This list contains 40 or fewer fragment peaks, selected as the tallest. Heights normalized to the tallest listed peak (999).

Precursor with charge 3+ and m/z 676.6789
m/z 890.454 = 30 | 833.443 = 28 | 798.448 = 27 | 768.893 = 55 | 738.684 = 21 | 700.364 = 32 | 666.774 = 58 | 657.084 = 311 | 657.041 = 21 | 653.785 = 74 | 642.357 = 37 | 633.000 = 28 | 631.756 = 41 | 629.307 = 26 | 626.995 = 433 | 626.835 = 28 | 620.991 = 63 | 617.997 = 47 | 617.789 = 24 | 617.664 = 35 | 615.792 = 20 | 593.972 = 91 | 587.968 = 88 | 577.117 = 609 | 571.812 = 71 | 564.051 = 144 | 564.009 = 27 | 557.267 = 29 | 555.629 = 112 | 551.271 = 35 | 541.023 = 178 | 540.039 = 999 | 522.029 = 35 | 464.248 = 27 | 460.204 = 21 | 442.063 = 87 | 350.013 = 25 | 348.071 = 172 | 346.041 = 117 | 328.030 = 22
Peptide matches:
* RDGEVIKESKQEHKDVM - 90%
Mods: none
Chemical formula: C84H142N26O30S
Bonds covered: 7 of 16
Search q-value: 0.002
Taxon: Homo sapiens
Measured neutral mass: 2027.015 Da
Peak labels:
464.25	b8^2+
551.27	y9^2+
557.27	b5
571.81	b10^2+
615.79	y10^2+
626.84	b11-18^2+
629.31	y5
700.36	b12^2+
768.89	b13^2+
798.45	b7
890.45	b15^2+

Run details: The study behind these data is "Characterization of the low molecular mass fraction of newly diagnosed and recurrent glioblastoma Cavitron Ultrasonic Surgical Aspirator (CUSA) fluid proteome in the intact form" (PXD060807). The material is from Homo sapiens. Pilot peptidomic study of the low molecular mass (<10 kDa) fraction of ultrasonic surgical aspirator (CUSA) fluid from newly diagnosed and recurrent glioblastoma. Fluid was pooled by tumor state and collection zone: tumor core, the 5-ALA fluorescent periphery and the non-fluorescent periphery. Each of the six pools was analysed intact by LC-MS in technical triplicate. Sample conditions: material: CUSA fluid from tumor core; clinical group: newly diagnosed glioblastoma; extract: <10 kDa filtrate, intact peptides (FASP); pooling: pooled across patients. Keep in mind that nobody digested this sample with a protease before measuring it. Acquisition was done on LTQ Orbitrap Elite.